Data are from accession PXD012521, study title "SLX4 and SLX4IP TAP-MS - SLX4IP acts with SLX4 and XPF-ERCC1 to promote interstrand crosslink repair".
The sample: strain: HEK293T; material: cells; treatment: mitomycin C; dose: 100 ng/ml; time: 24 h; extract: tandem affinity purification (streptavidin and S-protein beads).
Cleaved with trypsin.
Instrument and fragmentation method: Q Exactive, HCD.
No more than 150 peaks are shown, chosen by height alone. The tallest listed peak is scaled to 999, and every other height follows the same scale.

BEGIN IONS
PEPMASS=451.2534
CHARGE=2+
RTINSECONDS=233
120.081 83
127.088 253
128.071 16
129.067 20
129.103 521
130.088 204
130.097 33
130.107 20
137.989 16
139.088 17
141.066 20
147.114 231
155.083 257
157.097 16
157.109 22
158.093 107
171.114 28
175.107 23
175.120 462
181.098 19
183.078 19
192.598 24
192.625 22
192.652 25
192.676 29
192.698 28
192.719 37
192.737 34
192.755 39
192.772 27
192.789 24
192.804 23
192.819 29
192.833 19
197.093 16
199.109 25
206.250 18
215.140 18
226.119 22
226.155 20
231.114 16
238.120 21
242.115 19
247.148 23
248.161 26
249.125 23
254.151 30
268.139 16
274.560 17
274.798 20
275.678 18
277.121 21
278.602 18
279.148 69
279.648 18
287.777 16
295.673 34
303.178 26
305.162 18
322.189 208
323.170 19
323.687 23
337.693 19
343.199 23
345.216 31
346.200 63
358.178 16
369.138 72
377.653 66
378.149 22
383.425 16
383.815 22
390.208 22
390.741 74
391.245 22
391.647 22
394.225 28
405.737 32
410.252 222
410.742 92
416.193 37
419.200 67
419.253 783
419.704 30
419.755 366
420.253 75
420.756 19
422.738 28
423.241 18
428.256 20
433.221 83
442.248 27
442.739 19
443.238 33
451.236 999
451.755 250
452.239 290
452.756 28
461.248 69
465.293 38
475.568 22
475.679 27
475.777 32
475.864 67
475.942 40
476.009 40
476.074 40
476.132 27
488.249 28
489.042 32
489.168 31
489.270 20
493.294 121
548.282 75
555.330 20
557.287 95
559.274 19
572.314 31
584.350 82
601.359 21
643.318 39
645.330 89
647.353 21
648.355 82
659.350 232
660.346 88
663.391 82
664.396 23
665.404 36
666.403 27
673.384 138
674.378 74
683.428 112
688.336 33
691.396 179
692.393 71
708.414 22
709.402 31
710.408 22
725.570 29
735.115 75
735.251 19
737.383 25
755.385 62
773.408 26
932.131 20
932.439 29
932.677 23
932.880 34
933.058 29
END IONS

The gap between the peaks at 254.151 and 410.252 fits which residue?
For a gap of 156.101, the match is arginine (R), with residue mass 156.101.

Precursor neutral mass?
Neutral mass: 900.492 Da; formula: (m/z − 1.00728) × 2.

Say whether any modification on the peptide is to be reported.
Yes. Mods: oxidation on M5.

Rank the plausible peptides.
GPVRM(ox)PTK, 99%

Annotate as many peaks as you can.
127.09 = a2; 129.10 = y1-H2O; 130.09 = y1-NH3; 130.11 = y1-H2O 13C; 147.11 = y1; 155.08 = b2; 226.16 = a3; 238.12 = y4-NH3++; 248.16 = y2; 254.15 = b3; 279.15 = b5++; 279.65 = b5++ 13C; 345.22 = y3; 390.74 = y7-CH4SO++; 391.25 = y7-CH4SO++ 13C; 410.25 = b4; 419.25 = precursor-CH4SO++; 419.76 = precursor-CH4SO++ 13C; 420.25 = precursor-CH4SO++ 13C2; 420.76 = precursor-CH4SO++ 13C3; 422.74 = y7++; 423.24 = y7++ 13C; 442.25 = precursor-H2O++; 442.74 = precursor-NH3++; 493.29 = b5-CH4SO; 557.29 = b5; 584.35 = y5-CH4SO; 648.36 = y5; 691.40 = b7-CH4SO; 692.39 = b7-CH4SO 13C; 737.38 = b7-H2O; 755.39 = b7

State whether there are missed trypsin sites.
1, namely after R4.

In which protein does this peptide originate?
Small ribosomal subunit protein uS10 (RPS20, P60866), residues 52 to 59.

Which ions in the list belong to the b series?
b2, b3, b4, b5 and b7.

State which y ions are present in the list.
y1, y2, y3, y5 and y7.